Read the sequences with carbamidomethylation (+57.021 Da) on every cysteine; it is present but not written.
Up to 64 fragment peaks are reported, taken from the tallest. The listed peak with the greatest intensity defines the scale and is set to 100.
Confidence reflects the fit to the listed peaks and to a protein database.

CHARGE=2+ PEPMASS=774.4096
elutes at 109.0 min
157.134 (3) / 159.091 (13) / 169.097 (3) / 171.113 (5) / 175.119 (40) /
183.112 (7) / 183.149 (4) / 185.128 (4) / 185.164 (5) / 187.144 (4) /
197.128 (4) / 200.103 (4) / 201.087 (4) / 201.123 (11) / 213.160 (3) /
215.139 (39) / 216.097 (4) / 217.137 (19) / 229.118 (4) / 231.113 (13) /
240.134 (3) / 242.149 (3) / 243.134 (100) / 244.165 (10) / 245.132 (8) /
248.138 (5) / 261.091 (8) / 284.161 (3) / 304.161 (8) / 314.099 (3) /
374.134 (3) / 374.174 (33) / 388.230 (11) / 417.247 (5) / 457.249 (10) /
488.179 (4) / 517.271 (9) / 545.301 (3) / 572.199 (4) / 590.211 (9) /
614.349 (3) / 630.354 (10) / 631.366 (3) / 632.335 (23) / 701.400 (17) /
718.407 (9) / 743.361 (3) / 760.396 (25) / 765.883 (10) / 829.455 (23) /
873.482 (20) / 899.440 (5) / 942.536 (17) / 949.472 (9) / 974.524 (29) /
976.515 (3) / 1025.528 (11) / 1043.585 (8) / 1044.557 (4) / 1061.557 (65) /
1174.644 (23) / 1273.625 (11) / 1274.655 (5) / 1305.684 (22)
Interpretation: IEMLSTLQSQLER (confident, 99%)
Elemental formula: C65H114N18O23S
Calculated monoisotopic mass: 1546.8025 Da
Neutral mass: 1546.805 Da
Order taken from the database: I1-E2
Marked peaks: {"175.12": "y1", "304.16": "y2", "417.25": "y3", "545.30": "y4", "632.34": "y5", "760.40": "y6", "873.48": "y7", "974.52": "y8", "1061.56": "y9", "1174.64": "y10", "1305.68": "y11", "243.13": "b2", "374.17": "b3", "743.36": "y6-NH3", "215.14": "a2", "183.11": "int. LS-H2O", "201.12": "int. LS", "216.10": "int. QS", "217.14": "int. ML-CO", "242.15": "int. LQ", "245.13": "int. ML", "261.09": "int. EM"}

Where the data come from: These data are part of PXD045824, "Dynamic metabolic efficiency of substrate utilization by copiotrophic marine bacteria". The study's record names Alteromonas macleodii and Ruegeria pomeroyi DSS-3. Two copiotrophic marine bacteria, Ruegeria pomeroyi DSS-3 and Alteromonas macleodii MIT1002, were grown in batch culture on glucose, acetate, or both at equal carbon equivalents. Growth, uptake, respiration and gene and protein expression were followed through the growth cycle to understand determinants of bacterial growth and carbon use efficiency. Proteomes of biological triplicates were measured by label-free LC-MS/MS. Sample conditions: strain: DSS-3; material: cells; medium: acetate. Proteins were digested with trypsin. Mass spectrometer: Orbitrap Fusion.